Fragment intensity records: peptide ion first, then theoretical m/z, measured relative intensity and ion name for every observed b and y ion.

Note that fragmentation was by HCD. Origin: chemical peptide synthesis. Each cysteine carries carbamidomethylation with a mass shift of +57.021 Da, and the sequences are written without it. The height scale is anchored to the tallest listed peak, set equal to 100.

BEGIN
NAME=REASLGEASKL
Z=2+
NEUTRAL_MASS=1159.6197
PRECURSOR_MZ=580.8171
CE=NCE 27
#Peak m/z;norm. int.;annotation
132.102;4.0;y1
260.197;27.0;y2
347.229;14.0;y3
357.188;1.0;b3
372.188;4.0;b7²⁺
407.706;6.0;b8²⁺
418.266;12.0;y4
444.220;2.0;b4
451.222;6.0;b9²⁺
515.270;15.0;b10²⁺
547.309;1.0;y5
557.304;11.0;b5
604.330;4.0;y6
614.326;7.0;b6
743.368;39.0;b7
814.405;60.0;b8
901.437;100.0;b9
1004.526;2.0;y10
1029.532;5.0;b10
END

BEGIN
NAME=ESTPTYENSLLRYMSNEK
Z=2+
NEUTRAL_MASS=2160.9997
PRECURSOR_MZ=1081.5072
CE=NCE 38
#Peak m/z;norm. int.;annotation
147.113;65.6;y1
276.155;39.8;y2
390.198;24.7;y3
477.230;40.9;y4
742.364;18.3;y12²⁺
771.334;30.1;y6
922.946;89.3;y15²⁺
927.435;63.4;y7
1040.519;35.5;y8
1153.603;34.4;y9
1240.635;67.7;y10
1354.678;79.6;y11
1483.721;100.0;y12
1646.784;24.7;y13
END

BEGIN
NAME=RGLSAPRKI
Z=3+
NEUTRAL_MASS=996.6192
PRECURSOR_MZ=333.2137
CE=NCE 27
#Peak m/z;norm. int.;annotation
132.102;4.0;y1
207.627;2.0;b4²⁺
214.130;15.0;b2
257.179;20.0;y4²⁺
260.197;3.0;y2
292.698;3.0;y5²⁺
327.214;37.0;b3
336.214;2.0;y6²⁺
369.722;6.0;b7²⁺
414.246;69.0;b4
416.298;7.0;y3
433.770;22.0;b8²⁺
485.283;11.0;b5
513.351;100.0;y4
584.388;13.0;y5
671.420;7.0;y6
841.525;1.0;y8
END

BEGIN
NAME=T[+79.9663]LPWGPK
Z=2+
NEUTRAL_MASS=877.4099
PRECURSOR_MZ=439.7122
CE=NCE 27
#Peak m/z;norm. int.;annotation
244.166;2.0;y2
292.663;27.0;y5²⁺
301.187;6.0;y3
349.205;9.0;y6²⁺
487.266;6.0;y4
584.319;100.0;y5
697.403;25.0;y6
END

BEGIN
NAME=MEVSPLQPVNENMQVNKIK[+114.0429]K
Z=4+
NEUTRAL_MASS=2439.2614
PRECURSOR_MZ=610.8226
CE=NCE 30
#Peak m/z;norm. int.;annotation
147.113;5.0;y1
261.090;8.0;b2
360.159;4.0;b3
389.251;8.0;y2
447.191;13.0;b4
502.335;4.0;y3
544.244;21.0;b5
552.635;21.0;y13³⁺
595.321;3.0;y14³⁺
608.845;4.0;y9²⁺
630.430;3.0;y4
657.328;17.0;b6
665.367;1.0;y16³⁺
673.366;6.0;y10²⁺
694.377;1.0;y17³⁺
730.388;34.0;y11²⁺
744.473;4.0;y5
779.922;8.0;y12²⁺
785.386;8.0;b7
828.448;100.0;y13²⁺
843.541;4.0;y6
892.478;2.0;y14²⁺
971.600;3.0;y7
1102.640;2.0;y8
1216.683;3.0;y9
1345.726;1.0;y10
1459.769;1.0;y11
END

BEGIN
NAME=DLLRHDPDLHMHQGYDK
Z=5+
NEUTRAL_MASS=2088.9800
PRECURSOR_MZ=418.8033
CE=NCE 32
#Peak m/z;norm. int.;annotation
147.113;100.0;y1
229.118;34.0;b2
262.140;96.0;y2
318.185;30.0;b5²⁺
339.152;32.0;y8³⁺
374.175;27.0;y6²⁺
375.698;58.0;b6²⁺
376.847;33.0;y9³⁺
424.225;32.0;b7²⁺
425.203;21.0;y3
439.695;29.0;y7²⁺
447.540;31.0;y11³⁺
481.738;87.0;b8²⁺
482.225;94.0;y4
498.303;21.0;b4
508.224;48.0;y8²⁺
564.766;27.0;y9²⁺
606.810;24.0;b10²⁺
610.283;36.0;y5
622.280;34.0;y10²⁺
635.362;38.0;b5
670.806;26.0;y11²⁺
672.330;9.0;b11²⁺
740.859;6.0;b12²⁺
747.342;38.0;y6
750.389;55.0;b6
847.442;27.0;b7
878.383;27.0;y7
962.469;10.0;b8
1075.553;23.0;b9
END

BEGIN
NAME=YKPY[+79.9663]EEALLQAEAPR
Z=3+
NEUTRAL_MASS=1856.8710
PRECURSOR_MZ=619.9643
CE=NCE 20
#Peak m/z;norm. int.;annotation
175.119;1.0;y1
272.148;1.0;y5²⁺
272.172;15.0;y2
292.166;7.0;b2
336.177;24.0;y6²⁺
343.209;23.0;y3
392.719;26.0;y7²⁺
449.261;6.0;y8²⁺
472.251;53.0;y4
481.189;26.0;b7²⁺
537.731;63.0;b8²⁺
543.289;90.0;y5
594.273;48.0;b9²⁺
658.302;43.0;b10²⁺
671.347;100.0;y6
693.821;27.0;b11²⁺
758.342;16.0;b12²⁺
783.864;9.0;y13²⁺
784.431;23.0;y7
793.861;6.0;b13²⁺
890.333;3.0;b6
897.515;3.0;y8
961.370;35.0;b7
1074.454;75.0;b8
1187.538;24.0;b9
1315.597;1.0;b10
END

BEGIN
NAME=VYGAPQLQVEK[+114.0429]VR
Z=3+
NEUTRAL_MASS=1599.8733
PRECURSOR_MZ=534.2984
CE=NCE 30
#Peak m/z;norm. int.;annotation
175.119;8.0;y1
263.139;11.0;b2
274.187;4.0;y2
320.160;12.0;b3
372.722;1.0;y5²⁺
391.198;5.0;b4
488.250;1.0;b5
516.325;9.0;y3
557.322;2.0;y8²⁺
605.849;100.0;y9²⁺
616.309;9.0;b6
641.367;5.0;y10²⁺
645.368;28.0;y4
669.878;4.0;y11²⁺
729.393;3.0;b7
744.436;35.0;y5
751.410;6.0;y12²⁺
857.452;3.0;b8
872.495;28.0;y6
985.579;26.0;y7
1113.637;3.0;y8
1210.690;3.0;y9
END

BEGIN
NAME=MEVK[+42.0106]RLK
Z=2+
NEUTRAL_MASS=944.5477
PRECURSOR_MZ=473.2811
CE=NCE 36
#Peak m/z;norm. int.;annotation
147.113;10.0;y1
260.197;4.0;y2
261.090;40.0;b2
293.705;3.0;y4²⁺
343.240;17.0;y5²⁺
343.686;2.0;b5²⁺
360.159;2.0;b3
407.761;8.0;y6²⁺
416.298;17.0;y3
586.404;53.0;y4
685.472;100.0;y5
686.365;4.0;b5
799.449;2.0;b6
814.515;67.0;y6
END

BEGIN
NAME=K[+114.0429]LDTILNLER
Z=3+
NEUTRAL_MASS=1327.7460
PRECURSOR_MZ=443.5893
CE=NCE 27
#Peak m/z;norm. int.;annotation
175.119;11.0;y1
209.126;2.0;y3²⁺
266.148;2.0;y4²⁺
304.162;11.0;y2
322.690;5.0;y5²⁺
356.229;5.0;b2
417.246;24.0;y3
471.256;7.0;b3
531.289;100.0;y4
572.304;46.0;b4
644.373;61.0;y5
685.388;67.0;b5
757.457;3.0;y6
798.472;5.0;b6
912.515;3.0;b7
END

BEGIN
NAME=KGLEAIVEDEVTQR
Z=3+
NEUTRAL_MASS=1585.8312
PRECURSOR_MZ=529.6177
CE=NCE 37
#Peak m/z;norm. int.;annotation
175.119;30.0;y1
186.124;1.0;b2
202.616;2.0;y3²⁺
252.150;1.0;y4²⁺
299.208;7.0;b3
303.178;18.0;y2
404.225;100.0;y3
428.250;11.0;b4
499.287;51.0;b5
503.294;70.0;y4
612.372;96.0;b6
632.336;42.0;y5
711.440;33.0;b7
747.363;58.0;y6
876.406;38.0;y7
955.509;13.0;b9
975.474;7.0;y8
1084.552;6.0;b10
END

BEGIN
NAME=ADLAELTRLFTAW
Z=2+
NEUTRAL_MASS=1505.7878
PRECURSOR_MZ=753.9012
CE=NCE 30
#Peak m/z;norm. int.;annotation
187.071;10.0;b2
205.097;100.0;y1
276.134;50.0;y2
300.155;50.0;b3
371.193;13.0;b4
377.182;8.0;y3
435.738;10.0;b8²⁺
500.235;10.0;b5
613.319;4.0;b6
616.338;6.0;b11²⁺
651.856;4.0;b12²⁺
793.436;11.0;y6
870.468;21.0;b8
894.483;38.0;y7
983.552;23.0;b9
1007.567;37.0;y8
1130.620;34.0;b10
1136.610;47.0;y9
1207.647;48.0;y10
1231.668;23.0;b11
1302.705;32.0;b12
1320.731;4.0;y11
END

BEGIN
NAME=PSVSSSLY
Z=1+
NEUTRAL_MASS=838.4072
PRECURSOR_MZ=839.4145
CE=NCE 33
#Peak m/z;norm. int.;annotation
185.092;100.0;b2
284.160;78.4;b3
295.165;12.2;y2
371.193;86.5;b4
458.225;16.2;b5
545.257;24.3;b6
658.341;14.9;b7
END

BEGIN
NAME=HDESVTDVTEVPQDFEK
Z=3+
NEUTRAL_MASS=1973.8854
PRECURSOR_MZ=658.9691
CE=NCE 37
#Peak m/z;norm. int.;annotation
147.113;11.0;y1
253.093;20.0;b2
276.155;5.0;y2
284.622;4.0;b5²⁺
335.146;3.0;b6²⁺
382.136;11.0;b3
382.185;19.0;y6²⁺
392.659;1.0;b7²⁺
423.224;15.0;y3
442.193;1.0;b8²⁺
469.168;19.0;b4
492.717;8.0;b9²⁺
538.251;20.0;y4
568.236;23.0;b5
666.309;8.0;y5
669.284;13.0;b6
763.362;100.0;y6
784.311;72.0;b7
862.430;13.0;y7
883.379;13.0;b8
984.427;4.0;b9
991.473;5.0;y8
1092.521;6.0;y9
1113.469;7.0;b10
END